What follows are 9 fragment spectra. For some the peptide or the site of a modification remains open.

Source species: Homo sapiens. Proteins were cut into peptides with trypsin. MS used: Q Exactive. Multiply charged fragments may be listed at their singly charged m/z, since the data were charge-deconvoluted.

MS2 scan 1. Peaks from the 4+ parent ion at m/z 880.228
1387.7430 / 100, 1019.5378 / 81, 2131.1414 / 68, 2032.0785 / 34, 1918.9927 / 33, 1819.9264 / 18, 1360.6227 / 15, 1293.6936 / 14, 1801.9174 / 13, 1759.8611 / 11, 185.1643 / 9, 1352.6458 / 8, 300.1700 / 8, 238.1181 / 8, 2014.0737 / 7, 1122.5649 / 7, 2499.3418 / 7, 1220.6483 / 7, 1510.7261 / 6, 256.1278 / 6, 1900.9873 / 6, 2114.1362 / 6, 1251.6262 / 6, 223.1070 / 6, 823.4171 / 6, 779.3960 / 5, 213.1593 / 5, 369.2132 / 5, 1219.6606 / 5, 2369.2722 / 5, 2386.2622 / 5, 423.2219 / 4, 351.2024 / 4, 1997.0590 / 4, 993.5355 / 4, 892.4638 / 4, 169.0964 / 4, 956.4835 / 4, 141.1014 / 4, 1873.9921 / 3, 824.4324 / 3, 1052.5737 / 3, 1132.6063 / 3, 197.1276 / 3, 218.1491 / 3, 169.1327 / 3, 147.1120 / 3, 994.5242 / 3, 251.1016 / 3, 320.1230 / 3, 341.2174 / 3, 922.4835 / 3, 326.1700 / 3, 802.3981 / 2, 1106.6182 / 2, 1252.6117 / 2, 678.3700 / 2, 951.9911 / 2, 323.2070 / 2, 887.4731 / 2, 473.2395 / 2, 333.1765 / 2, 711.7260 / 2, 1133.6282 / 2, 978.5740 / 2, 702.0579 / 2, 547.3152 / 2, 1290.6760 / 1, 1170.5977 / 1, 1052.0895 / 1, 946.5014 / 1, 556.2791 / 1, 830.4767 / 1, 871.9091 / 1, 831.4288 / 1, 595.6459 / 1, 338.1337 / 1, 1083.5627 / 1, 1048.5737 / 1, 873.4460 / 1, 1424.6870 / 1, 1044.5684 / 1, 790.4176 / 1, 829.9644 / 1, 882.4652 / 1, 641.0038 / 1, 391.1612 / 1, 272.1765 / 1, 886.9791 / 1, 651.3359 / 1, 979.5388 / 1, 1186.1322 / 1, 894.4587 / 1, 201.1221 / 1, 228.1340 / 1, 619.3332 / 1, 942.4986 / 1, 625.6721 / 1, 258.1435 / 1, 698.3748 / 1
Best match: VLPTHDASKVKASGPGLNTTGVPASLPVEFTIDAK
P(correct): 99%
Mods: none
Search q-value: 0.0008
Protein match: Filamin-A (FLNA, P21333)
Identified fragments: internal PA-CO (141.1014), y1 (147.1120), internal PA (169.0964), internal VP-CO (169.1327), a2 (185.1643), internal VP (197.1276), y2-NH3 (201.1221), b2 (213.1593), y2 (218.1491), internal LN (228.1340), internal PAS-H2O (238.1181), internal PAS (256.1278), internal TGV (258.1435), internal PVE (326.1700), y3 (333.1765), internal PASL (369.2132), internal PVEF (473.2395), y7 (823.4171), b17²⁺ (829.9644), b18²⁺ (886.9791), b18²⁺ 13C (887.4731), y8 (922.4835), y9 (1019.5378), b10 (1048.5737), y22-H2O²⁺ (1083.5627), y10 (1132.6063), y11 (1219.6606), y12 (1290.6760), y13 (1387.7430), b19 (1873.9921), b21-H2O (2014.0737), b21 (2032.0785), b22-NH3 (2114.1362), b22 (2131.1414), b25 (2386.2622), b26 (2499.3418)

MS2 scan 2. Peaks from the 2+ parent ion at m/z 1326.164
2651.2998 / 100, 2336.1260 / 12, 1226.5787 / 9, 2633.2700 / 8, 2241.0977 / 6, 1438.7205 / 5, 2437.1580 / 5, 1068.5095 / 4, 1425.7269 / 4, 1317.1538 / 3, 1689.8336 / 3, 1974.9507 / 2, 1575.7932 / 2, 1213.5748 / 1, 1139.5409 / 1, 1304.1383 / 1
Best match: LTTPTYGDLNHLVSATMSGVTTCLR
P(correct): 90%
Mods: none
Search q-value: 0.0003
Identified fragments: y10 (1068.5095), y11 (1139.5409), b11 (1213.5748), y12 (1226.5787), precursor-H2O²⁺ (1317.1538), b13 (1425.7269), y14 (1438.7205), y15 (1575.7932), y16 (1689.8336), y19 (1974.9507), y22 (2336.1260), y23 (2437.1580), precursor (2651.2998)

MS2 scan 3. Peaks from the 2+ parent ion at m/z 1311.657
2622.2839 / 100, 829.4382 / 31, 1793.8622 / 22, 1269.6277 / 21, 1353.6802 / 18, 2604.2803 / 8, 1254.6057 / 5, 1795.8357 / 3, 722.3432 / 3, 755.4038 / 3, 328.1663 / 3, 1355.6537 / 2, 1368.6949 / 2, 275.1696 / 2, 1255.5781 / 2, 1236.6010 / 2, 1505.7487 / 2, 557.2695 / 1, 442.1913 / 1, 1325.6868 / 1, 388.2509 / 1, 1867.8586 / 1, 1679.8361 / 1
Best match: IAIWGWSYGGYVTSMVLGSGSGVFK
P(correct): 60%
Identified fragments: b11-H2O (1236.6010), b11 (1254.6057), y13 (1269.6277), b12 (1353.6802), y14 (1368.6949)

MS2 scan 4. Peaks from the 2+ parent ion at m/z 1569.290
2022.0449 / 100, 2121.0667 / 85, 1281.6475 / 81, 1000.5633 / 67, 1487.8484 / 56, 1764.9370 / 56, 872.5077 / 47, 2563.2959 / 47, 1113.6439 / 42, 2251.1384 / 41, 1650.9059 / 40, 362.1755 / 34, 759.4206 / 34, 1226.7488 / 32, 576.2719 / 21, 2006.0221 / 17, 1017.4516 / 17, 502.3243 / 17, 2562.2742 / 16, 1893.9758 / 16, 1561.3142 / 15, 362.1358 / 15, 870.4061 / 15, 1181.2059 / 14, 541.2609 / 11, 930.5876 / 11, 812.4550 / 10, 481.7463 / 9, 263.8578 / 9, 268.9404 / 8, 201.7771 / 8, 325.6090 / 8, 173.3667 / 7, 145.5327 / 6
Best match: TLM(+15.99)VDPSQEVQENYNFLLQLQEELLK
P(correct): 99%
Mods: oxidation on M3
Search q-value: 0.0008
Protein match: FACT complex subunit SPT16 (SUPT16H, Q9Y5B9)
Identified fragments: internal M(+15.99)VD (362.1358), b3 (362.1755), y4 (502.3243), internal PSQEV (541.2609), b5 (576.2719), y6 (759.4206), b8-H2O (870.4061), y7 (872.5077), y8 (1000.5633), b9 (1017.4516), y9 (1113.6439), y10 (1226.7488), y21²⁺ (1281.6475), y12 (1487.8484), y13 (1650.9059), y14 (1764.9370), y15 (1893.9758), y16 (2022.0449), y21 (2562.2742), y21 13C (2563.2959)

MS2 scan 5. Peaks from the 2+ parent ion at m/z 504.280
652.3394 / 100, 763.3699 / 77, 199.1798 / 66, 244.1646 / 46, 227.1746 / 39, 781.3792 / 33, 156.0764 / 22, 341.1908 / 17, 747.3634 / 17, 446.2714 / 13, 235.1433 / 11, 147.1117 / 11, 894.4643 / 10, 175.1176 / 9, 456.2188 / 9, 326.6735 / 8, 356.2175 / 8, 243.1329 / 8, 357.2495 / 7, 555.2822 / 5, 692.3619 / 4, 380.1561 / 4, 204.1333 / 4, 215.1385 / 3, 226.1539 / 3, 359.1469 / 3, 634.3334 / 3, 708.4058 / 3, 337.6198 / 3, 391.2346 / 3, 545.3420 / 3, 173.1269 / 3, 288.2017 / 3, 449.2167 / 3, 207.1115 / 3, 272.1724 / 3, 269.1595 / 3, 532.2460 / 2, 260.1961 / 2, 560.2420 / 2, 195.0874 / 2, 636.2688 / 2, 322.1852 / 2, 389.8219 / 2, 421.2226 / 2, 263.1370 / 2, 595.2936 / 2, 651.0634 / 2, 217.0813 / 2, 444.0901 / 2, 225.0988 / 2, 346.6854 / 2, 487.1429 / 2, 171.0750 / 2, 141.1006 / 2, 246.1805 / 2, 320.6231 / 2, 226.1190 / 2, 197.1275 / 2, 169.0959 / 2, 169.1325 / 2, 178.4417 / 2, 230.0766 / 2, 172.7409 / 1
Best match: LLEPVDHGK
P(correct): 99%
Mods: none
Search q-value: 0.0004
Protein match: Probable ATP-dependent RNA helicase DDX46 (DDX46, Q7L014)
Identified fragments: y1 (147.1117), internal PV-CO (169.1325), internal HG (195.0874), internal PV (197.1275), a2 (199.1798), y2 (204.1333), internal LE-CO (215.1385), b2 (227.1746), internal LE (243.1329), y6²⁺ (326.6735), y3 (341.1908), b3 (356.2175), y4 (456.2188), y5 (555.2822), y6-H2O (634.3334), y6 (652.3394), y7-H2O (763.3699), y7 (781.3792), y8 (894.4643)

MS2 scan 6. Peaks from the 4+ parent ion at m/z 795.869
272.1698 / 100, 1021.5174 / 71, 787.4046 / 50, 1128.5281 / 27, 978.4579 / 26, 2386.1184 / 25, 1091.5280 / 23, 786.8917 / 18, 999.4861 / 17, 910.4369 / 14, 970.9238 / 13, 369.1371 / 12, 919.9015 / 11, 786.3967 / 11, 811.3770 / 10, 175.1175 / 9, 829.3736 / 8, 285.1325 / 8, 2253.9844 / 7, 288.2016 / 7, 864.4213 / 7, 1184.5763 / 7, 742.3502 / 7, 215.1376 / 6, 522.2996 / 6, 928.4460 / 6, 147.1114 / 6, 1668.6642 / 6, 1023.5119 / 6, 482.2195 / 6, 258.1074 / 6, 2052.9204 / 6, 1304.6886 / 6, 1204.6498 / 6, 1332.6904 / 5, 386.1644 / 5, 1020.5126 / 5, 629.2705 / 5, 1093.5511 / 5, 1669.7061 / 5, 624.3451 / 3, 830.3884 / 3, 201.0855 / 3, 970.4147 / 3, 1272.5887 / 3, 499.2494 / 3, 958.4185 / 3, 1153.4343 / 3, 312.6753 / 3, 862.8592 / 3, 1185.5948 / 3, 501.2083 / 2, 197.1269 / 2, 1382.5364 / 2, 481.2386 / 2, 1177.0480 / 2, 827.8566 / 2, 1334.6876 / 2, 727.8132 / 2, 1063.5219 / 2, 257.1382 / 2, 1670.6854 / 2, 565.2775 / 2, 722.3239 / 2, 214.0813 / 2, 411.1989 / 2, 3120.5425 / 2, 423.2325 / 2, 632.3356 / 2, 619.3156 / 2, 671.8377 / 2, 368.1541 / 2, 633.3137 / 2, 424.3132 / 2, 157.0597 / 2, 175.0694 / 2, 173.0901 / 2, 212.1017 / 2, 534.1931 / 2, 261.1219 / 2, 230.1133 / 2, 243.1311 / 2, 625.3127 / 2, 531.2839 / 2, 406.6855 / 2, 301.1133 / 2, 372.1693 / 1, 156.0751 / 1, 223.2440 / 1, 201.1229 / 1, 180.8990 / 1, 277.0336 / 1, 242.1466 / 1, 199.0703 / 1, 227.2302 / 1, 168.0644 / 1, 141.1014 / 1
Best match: AYHEQLSVAEITNACFEPANQM(+15.99)VKCDPR
P(correct): 90%
Mods: oxidation on M22
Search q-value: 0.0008
Identified fragments: y1 (175.1175), y2 (272.1698), b3 (372.1693), b7-NH3²⁺ (406.6855), internal PANQ (411.1989), b4 (501.2083), b5 (629.2705), b12²⁺ (671.8377), b6 (742.3502), b7-H2O (811.3770), b7 (829.3736), y7 (864.4213), b8-H2O (910.4369), y16²⁺ (919.9015), b8 (928.4460), y17²⁺ (970.4147), b9 (999.4861), b10 (1128.5281), y18 (2052.9204)

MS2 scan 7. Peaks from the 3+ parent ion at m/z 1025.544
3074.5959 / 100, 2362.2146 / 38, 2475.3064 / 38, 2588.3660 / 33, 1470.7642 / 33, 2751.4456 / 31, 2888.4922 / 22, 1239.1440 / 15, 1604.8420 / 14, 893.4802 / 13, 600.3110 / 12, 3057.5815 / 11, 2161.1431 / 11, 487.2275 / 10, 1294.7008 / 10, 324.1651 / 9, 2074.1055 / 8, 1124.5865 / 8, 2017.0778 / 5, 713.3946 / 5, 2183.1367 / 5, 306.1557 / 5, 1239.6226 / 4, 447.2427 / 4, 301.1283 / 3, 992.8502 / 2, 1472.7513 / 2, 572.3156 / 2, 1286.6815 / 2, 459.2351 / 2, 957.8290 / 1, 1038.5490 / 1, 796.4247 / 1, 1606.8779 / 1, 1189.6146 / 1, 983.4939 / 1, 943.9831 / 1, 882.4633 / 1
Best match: VSHYIINSSGPRPPVPPSPAQPPPGVSPSR
P(correct): 90%
Mods: none
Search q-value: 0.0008
Protein match: Adapter molecule crk (CRK, P46108)
Identified fragments: internal HY (301.1283), b3-H2O (306.1557), b3 (324.1651), y9²⁺ (447.2427), a4 (459.2351), b4 (487.2275), a5 (572.3156), b5 (600.3110), b6 (713.3946), y8 (796.4247), y18²⁺ (882.4633), y9 (893.4802), b9-H2O (983.4939), y23²⁺ (1124.5865), y12 (1189.6146), y26²⁺ (1294.7008), y15 (1470.7642), b15 (1604.8420), y20 (2017.0778), y21 (2074.1055), y22 (2161.1431), y24 (2362.2146), y25 (2475.3064), y26 (2588.3660), y27 (2751.4456), y28 (2888.4922), precursor (3074.5959)

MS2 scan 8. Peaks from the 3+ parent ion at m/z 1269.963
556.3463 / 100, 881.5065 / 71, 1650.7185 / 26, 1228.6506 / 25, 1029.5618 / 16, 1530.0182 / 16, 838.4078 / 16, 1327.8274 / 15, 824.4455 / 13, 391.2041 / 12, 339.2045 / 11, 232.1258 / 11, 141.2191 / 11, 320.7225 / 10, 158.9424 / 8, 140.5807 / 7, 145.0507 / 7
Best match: ALELLNYLAALNDDGDLTELGSMM(+15.99)AEFPLDPQLAK
P(correct): 35%
Other contenders: ALELLNYLAALNDDGDLTELGSM(+15.99)MAEFPLDPQLAK (prob. 25%)
Localization is not certain.
Identified fragments (best match): internal PQL (339.2045), y5 (556.3463), y8 (881.5065), y11 (1228.6506)

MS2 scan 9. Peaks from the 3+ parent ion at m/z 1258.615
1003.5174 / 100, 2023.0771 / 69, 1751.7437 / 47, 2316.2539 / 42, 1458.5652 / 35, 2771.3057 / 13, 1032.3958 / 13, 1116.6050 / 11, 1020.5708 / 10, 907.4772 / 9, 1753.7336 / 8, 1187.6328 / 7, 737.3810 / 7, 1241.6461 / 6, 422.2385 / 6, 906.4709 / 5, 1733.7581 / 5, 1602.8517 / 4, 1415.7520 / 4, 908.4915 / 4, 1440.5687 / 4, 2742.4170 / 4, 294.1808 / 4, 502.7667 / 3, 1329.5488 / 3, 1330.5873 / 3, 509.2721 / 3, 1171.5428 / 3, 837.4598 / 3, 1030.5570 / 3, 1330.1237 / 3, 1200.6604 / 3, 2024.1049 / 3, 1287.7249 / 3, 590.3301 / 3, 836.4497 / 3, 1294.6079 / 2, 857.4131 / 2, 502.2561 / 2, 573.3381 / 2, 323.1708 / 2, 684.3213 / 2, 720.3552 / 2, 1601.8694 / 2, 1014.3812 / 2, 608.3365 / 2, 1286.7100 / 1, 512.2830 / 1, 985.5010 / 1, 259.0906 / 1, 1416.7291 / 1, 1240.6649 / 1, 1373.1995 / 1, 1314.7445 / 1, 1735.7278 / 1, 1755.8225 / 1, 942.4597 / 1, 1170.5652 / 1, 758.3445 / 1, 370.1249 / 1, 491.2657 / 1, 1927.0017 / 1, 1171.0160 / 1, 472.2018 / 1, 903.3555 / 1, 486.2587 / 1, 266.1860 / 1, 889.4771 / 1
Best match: EEEEEEKEPEAEPPVPPQVSVEVALPPPAEHEVK
P(correct): 90%
Mods: none
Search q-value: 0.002
Protein match: Apoptotic chromatin condensation inducer in the nucleus (ACIN1, Q9UKV3)
Identified fragments: b2 (259.0906), internal PPV (294.1808), internal PPQ (323.1708), b3-H2O (370.1249), internal VPPQ (422.2385), y9²⁺ (502.2561), internal PPQVS (509.2721), y4 (512.2830), internal PPQVSV (608.3365), b7 (903.3555), y8 (906.4709), y9-H2O (985.5010), y9 (1003.5174), b8-H2O (1014.3812), b8 (1032.3958), y10 (1116.6050), b21-NH3²⁺ (1171.5428), y11 (1187.6328), y12 (1286.7100), b11 (1329.5488), y13 (1415.7520), b12-H2O (1440.5687), b12 (1458.5652), y15 (1601.8694), b15-H2O (1733.7581), b15 (1751.7437), b32-H2O²⁺ (1755.8225), y19 (2023.0771), y22 (2316.2539), y26 (2742.4170), b25 (2771.3057)